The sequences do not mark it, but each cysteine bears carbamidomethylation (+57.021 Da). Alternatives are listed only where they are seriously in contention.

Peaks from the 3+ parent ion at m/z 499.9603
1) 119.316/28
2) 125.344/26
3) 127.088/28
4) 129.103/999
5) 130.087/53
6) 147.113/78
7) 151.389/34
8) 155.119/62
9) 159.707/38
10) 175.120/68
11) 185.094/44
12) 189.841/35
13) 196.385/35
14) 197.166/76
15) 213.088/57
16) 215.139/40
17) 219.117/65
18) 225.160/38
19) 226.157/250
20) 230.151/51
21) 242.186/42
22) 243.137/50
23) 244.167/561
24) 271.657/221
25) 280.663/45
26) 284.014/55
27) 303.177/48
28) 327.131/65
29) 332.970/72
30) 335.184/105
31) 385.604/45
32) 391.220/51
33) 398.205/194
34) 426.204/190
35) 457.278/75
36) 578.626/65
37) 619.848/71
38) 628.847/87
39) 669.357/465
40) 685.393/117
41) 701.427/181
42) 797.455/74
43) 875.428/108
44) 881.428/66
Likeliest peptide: KLETTKKPDNVPK
Probability: 99%
Modifications: none
Theoretical neutral mass: 1496.8562 Da
Share of listed intensity explained: 63%
Taxon: Homo sapiens
Observed mass: 1496.859 Da
Order taken from the database: E3-K6, P8-D9, N10-V11
Peak identities: 147.113 y1, 244.167 y2, 457.278 y4, 669.357 y6, 335.184 y6 2+, 797.455 y7, 628.847 y11 2+, 685.393 y12 2+, 242.186 b2, 701.427 b6, 129.103 y1-H2O, 130.087 y1-NH3, 226.157 y2-H2O, 619.848 y11-H2O 2+, 225.160 b2-NH3, 327.131 int PDN

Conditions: The origin of the sample is Homo sapiens. The proteins were cleaved with trypsin. Fragmentation was carried out by HCD.